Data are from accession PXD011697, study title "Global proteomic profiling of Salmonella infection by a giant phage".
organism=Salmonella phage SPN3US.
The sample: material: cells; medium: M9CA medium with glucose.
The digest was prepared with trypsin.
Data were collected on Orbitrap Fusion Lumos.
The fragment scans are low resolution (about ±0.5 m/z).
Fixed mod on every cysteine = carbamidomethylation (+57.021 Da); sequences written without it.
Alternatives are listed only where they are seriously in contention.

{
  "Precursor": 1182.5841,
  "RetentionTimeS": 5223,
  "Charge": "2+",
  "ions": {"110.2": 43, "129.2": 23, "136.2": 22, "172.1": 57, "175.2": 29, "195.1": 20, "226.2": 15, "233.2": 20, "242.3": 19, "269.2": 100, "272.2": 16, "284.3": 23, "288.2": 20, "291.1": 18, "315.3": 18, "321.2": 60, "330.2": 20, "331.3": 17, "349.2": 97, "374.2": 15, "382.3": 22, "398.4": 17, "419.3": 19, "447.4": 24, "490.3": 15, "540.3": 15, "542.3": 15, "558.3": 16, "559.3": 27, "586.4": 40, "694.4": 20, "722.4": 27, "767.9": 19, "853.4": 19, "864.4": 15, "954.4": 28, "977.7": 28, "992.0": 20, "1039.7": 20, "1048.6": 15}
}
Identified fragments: 110.2 [immonium H], 136.2 [immonium Y], 195.1 [b_3-NH3], 269.2 [y_2], 321.2 [a_4], 349.2 [b_4], 382.3 [y_3], 559.3 [b_6], 586.4 [y_5], 694.4 [a_7 or b_14^2], 722.4 [b_7], 853.4 [b_8], 864.4 [y_7], 954.4 [b_9], 1048.6 [b_20^2]
Suggested sequence: GPGHPLYMTGPAAHIYDGFIHL [fairly confident, 90%]
Modifications: none | Calculated monoisotopic mass: 2363.1521 Da | Error: +0.7 ppm | Backbone bonds with an ion: 9 of 21 | Order not shown by the fragments: G1-H4, P5-L6, G10-I15, Y16-D17, G18-F19, H21-L22